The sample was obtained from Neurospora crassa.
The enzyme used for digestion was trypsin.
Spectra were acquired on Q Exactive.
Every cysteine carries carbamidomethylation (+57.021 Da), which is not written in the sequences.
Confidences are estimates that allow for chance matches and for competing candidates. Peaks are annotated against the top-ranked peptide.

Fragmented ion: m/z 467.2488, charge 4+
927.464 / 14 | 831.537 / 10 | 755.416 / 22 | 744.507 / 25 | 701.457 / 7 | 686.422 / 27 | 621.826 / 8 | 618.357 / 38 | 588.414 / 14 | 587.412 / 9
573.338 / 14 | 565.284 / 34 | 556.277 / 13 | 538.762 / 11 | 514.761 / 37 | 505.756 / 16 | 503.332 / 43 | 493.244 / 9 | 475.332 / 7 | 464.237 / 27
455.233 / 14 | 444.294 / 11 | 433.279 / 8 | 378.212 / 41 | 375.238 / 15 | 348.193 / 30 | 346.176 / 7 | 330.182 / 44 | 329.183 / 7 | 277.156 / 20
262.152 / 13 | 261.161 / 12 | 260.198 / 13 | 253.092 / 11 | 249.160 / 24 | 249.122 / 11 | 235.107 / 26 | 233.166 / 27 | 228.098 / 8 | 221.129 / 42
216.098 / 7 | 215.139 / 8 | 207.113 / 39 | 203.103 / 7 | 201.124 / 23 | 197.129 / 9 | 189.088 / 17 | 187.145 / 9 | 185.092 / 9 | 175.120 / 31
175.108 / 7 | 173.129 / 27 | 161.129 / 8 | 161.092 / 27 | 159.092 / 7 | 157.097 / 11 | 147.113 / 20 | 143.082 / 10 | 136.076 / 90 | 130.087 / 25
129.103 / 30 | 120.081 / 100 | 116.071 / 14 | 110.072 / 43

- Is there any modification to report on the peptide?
  No, there is none to report.

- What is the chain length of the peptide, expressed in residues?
  A total of 16 residues.

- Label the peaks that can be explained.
  175.120 (y1+); 262.152 (y2+); 375.238 (y3+); 503.332 (y4+); 618.357 (y5+); 755.416 (y6+); 378.212 (y6++); 927.464 (y8+); 464.237 (y8++); 514.761 (y9++); 565.284 (y10++); 621.826 (y11++); 201.124 (b2+); 348.193 (b3+); 455.233 (y8-H2O++); 505.756 (y9-H2O++); 556.277 (y10-H2O++); 330.182 (b3-H2O+); 173.129 (a2+); 175.108 (int TT-CO); 185.092 (int TT-H2O); 187.145 (int LT-CO); 197.129 (int LT-H2O); 203.103 (int TT); 207.113 (int SF-CO); 215.139 (int LT); 233.166 (int FL-CO); 235.107 (int SF); 249.160 (int LY-CO); 253.092 (int DH); 261.161 (int FL); 277.156 (int LY); 110.072 (imm. H); 120.081 (imm. F); 136.076 (imm. Y)

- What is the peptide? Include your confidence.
  1) LSFLYLTTGDHDKLSR (99%)

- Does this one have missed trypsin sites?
  No cut occurred after K13, so the count is 1.

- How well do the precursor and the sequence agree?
  The error is -1.2 ppm relative to the theoretical m/z of 467.2494.